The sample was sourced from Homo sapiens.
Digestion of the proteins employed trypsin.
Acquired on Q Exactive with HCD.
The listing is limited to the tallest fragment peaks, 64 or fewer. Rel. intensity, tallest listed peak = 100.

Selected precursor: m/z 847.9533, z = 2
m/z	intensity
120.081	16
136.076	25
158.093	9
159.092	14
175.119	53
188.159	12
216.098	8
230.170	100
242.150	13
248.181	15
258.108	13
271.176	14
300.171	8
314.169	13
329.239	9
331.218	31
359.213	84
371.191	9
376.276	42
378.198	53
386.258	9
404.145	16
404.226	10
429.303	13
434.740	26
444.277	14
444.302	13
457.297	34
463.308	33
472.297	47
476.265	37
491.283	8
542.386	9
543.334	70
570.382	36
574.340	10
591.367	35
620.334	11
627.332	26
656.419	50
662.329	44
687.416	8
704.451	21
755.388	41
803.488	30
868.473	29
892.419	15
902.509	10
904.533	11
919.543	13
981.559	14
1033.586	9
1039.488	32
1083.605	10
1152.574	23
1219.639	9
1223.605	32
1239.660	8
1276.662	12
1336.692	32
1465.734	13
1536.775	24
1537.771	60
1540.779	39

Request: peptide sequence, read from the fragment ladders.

The precursor ion at m/z 847.9533 carries charge 2+, so its neutral mass is 1693.892 Da.

y ions in order from the C-terminus, measured from water plus a proton (19.018):
y1 175.119: +156.101 = R
y(n) 476.265: +301.146 = an unread stretch
y(n) 662.329: +186.064 = a mass that would fit W, or A + D, or E + G
y(n) 892.419: +230.090 = a mass that would fit E + T, or M + V
y(n) 1039.488: +147.069 = F
y(n) 1152.574: +113.086 = L/I
y(n) 1223.605: +71.031 = A
y(n) 1336.692: +113.087 = L/I
Subtracting the last y ion from MH+: 358.21 = E with the terminal +229.16

Stepping through the b ions from the N-terminus, beginning from a proton (1.007):
b1 359.213: +358.206 = E with the terminal +229.16
b2 472.297: +113.084 = L/I
b3 543.334: +71.037 = A
b4 656.419: +113.085 = L/I
b5 803.488: +147.069 = F
b6 904.533: +101.045 = T
b7 1033.586: +129.053 = E
b9 1219.639: +186.053 = a mass that would fit A + D, or E + G
b10 1276.662: +57.023 = G
Taking water and the last b ion from MH+ leaves 400.23 = an unread stretch

The complement of y 175.119 lies 244.13 from b 1276.662: a mass that would fit F + P, or L/I + M

That gives [+229.1629]-ELALFTE(186.053 Da)G(244.13 Da)R; these steps do not settle the rest. I and L are not distinguished.

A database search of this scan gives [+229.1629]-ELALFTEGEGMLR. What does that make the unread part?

Gap 186.053 -> GE (186.064)
Gap 244.13 -> ML (244.125)
The whole peptide comes to 1693.891 Da, against 1693.892 measured.

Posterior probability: 99%
Fragment ions: 175.119 y1 +R, 476.265 y4 +GML, 662.329 y6 +GE, 892.419 y8 +TE, 1039.488 y9 +F, 1152.574 y10 +L, 1223.605 y11 +A, 1336.692 y12 +L, 359.213 b1 +[+229.1629]-E, 472.297 b2 +L, 543.334 b3 +A, 656.419 b4 +L, 803.488 b5 +F, 904.533 b6 +T, 1033.586 b7 +E, 1219.639 b9 +GE, 1276.662 b10 +G, 158.093 y1-NH3, 271.176 y2-NH3, 331.218 a1, 444.302 a2, 120.081 imm F, 230.170 tag ion